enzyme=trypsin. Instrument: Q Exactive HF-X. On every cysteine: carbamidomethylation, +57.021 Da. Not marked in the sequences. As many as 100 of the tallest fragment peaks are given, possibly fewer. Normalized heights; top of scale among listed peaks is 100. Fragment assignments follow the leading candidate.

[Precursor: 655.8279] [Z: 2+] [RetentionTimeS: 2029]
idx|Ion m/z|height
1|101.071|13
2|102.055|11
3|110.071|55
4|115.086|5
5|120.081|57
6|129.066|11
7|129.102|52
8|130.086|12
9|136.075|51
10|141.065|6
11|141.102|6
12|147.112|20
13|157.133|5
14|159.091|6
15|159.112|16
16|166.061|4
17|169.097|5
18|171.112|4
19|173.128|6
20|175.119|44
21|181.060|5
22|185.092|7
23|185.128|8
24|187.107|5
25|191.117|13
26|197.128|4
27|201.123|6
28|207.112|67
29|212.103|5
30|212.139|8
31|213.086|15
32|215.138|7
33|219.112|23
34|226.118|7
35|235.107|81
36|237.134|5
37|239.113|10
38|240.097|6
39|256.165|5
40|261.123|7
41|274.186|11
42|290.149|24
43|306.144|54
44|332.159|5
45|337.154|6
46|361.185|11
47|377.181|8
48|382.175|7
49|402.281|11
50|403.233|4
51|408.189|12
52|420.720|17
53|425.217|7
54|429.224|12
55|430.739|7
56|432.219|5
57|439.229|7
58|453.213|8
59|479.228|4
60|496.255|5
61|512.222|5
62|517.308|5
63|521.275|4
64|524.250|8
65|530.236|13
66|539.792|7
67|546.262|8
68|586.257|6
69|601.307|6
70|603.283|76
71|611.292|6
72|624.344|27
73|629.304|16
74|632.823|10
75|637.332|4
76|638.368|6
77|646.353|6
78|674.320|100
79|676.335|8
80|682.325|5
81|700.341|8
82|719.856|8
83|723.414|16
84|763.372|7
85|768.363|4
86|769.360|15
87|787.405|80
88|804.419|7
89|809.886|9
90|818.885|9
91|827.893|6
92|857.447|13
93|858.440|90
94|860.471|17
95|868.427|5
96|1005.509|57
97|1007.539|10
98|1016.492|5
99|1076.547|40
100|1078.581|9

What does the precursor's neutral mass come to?
A neutral mass of 1309.641 Da follows from (m/z − 1.00728) × 2.

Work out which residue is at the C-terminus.
R (arginine).

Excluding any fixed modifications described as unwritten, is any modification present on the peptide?
No.

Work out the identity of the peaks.
y1+ +R (175.119), y3+ +QE (432.219), y4+ +N (546.262), y5+ +G (603.283), y6+ +A (674.320), y7+ +L (787.405), y8+ +A (858.440), y9+ +F (1005.509), y10+ +A (1076.547), b2+ +AY (235.107), b3+ +A (306.144), b4+ +F (453.213), b5+ +A (524.250), b6+ +L (637.332), y5-NH3+ (586.257), y8-H2O++ (420.720), a2+ (207.112), a4+ (425.217), a5+ (496.255), internal AG (129.066), internal AL-CO (157.133), internal AL (185.128), internal AF-CO (191.117), internal AF (219.112), internal ALA (256.165), internal AFA (290.149), internal YAF (382.175), internal AFAL (403.233), imm. Q (101.071), imm. E (102.055), imm. F (120.081), imm. Y (136.075)

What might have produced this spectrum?
AYAFALAGNQER
Probability correct: 99%

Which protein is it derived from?
Alpha-2-macroglobulin (A2M, Q7SIH1, Bos taurus), residues 1188 to 1199.

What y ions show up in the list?
y1, y3, y4, y5, y6, y7, y8, y9 and y10.

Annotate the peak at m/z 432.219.
The ion y3+ accounts for m/z 432.219: the last 3 residues (QER), charge 1+.

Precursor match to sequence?
m/z calculated: 655.8280. Resulting error: -0.2 ppm.